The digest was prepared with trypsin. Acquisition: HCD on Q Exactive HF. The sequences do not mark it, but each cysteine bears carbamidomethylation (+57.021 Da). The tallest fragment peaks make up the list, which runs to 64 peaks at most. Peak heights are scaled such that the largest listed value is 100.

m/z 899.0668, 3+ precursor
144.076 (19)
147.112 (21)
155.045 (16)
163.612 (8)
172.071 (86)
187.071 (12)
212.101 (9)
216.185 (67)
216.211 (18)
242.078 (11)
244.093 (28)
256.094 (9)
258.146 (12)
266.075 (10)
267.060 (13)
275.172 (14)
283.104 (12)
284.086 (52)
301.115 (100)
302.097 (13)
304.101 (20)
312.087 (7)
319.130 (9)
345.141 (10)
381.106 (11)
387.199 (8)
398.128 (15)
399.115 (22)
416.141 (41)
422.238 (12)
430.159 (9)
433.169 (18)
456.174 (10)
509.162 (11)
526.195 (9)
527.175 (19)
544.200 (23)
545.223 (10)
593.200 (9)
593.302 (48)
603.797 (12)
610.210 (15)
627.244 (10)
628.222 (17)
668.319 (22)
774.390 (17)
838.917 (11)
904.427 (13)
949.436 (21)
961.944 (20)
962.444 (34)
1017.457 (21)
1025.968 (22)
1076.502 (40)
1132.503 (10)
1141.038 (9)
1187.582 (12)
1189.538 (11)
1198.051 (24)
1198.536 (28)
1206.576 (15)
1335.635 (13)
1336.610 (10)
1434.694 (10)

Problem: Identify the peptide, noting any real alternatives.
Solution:
1. NGEDQTQDMELVETRPSGDGNFQK [99%]

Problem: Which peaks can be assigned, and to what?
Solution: 144.08 a2, 147.11 y1, 155.05 b2-NH3, 172.07 b2, 187.07 GE internal, 244.09 DQ internal, 258.15 y2-NH3, 275.17 y2, 283.10 b3-H2O, 284.09 b3-NH3, 301.12 b3, 302.10 GED internal, 345.14 DQT internal, 387.20 ETR internal, 398.13 b4-H2O, 399.12 b4-NH3, 416.14 b4, 422.24 y3, 430.16 GEDQ internal, 526.20 b5-H2O, 527.18 b5-NH3, 544.20 b5, 593.30 y5, 603.80 y11++, 627.24 b6-H2O, 628.22 b6-NH3, 668.32 y12++, 774.39 y14++, 838.92 y15++, 904.43 y16++, 949.44 y9, 961.94 y17++, 962.44 y17++ iso1, 1017.46 y18-NH3++, 1025.97 y18++, 1076.50 y19++, 1189.54 y11-NH3, 1198.05 y21++, 1206.58 y11, 1335.64 y12, 1434.69 y13

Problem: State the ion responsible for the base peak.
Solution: m/z 301.115 = b3; the first 3 residues (NGE), charge 1+.

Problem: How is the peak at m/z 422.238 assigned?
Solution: The identity of the m/z 422.238 peak is y3: the last 3 residues (FQK), charge 1+.

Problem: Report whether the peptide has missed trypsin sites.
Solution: Missed cleavages: none.